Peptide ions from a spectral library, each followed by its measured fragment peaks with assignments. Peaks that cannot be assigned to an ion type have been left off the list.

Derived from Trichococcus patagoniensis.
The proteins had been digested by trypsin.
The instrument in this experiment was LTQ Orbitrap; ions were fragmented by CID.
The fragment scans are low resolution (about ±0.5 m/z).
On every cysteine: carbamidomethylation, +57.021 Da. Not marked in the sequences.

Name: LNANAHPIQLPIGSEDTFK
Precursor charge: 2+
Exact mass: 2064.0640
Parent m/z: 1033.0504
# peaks
593.2 8 a6
604.1 11 b6-NH3
621.2 42 b6
783.0 11 y7
831.3 8 b8
919.8 11 y17^2
959.3 20 b9
960.3 9 b9 iso1
975.1 7 y9-H2O
993.2 50 y9
994.3 17 y9 iso1
1055.3 5 b10-NH3
1072.3 35 b10
1073.3 15 b10 iso1
1106.3 18 y10
1107.2 6 y10 iso1
1217.4 9 y11-NH3
1218.3 5 y11-NH3 iso1
1234.4 7 y11
1282.2 10 b12
1347.4 5 y12
1444.4 100 y13
1445.5 52 y13 iso1
1581.5 9 y14
1582.5 9 y14 iso1
1670.7 8 b16
1671.8 7 b16 iso1
//
ID confidence: 0.99